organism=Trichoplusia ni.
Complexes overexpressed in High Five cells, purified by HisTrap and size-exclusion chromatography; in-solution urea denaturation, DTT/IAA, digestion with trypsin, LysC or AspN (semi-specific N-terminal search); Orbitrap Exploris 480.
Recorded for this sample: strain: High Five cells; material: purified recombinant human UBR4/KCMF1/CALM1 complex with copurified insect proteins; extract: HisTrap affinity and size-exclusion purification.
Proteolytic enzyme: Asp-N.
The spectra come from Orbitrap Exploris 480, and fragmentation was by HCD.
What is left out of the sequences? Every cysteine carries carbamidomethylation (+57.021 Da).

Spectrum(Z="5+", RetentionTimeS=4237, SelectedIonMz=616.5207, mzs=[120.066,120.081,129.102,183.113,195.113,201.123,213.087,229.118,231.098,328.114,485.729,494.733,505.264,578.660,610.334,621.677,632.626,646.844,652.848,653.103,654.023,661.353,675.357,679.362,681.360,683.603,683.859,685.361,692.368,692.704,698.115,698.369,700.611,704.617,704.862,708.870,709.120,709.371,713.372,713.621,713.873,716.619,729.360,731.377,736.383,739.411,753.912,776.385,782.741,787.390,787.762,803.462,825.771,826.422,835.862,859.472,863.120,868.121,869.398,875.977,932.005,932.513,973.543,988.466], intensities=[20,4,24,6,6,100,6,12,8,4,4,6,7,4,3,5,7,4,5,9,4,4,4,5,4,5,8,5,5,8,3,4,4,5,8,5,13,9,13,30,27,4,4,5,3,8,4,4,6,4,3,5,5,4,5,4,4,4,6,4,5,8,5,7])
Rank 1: DLNEIRSELKGLHTVKQEPDDGVKQET (good, 90%)
Calculated mass: 3077.5629 Da | Precursor error: +1.4 ppm | Intensity explained: 34% | Backbone bonds with an ion: 7 of 26 | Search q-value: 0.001 | Source protein: AT-rich interactive domain-containing protein 4A isoform X2 (LOC113504862, A0A7E5WQX1) | Precursor neutral mass: 3077.567 Da
Peak assignments: {"120.066": "y1+", "505.264": "y4+", "661.353": "y6+", "776.385": "y7+", "988.466": "y9+", "494.733": "y9++", "787.390": "y14++", "229.118": "b2+", "231.098": "y2-H2O+", "485.729": "y9-H2O++", "201.123": "a2+", "328.114": "internal PDD"}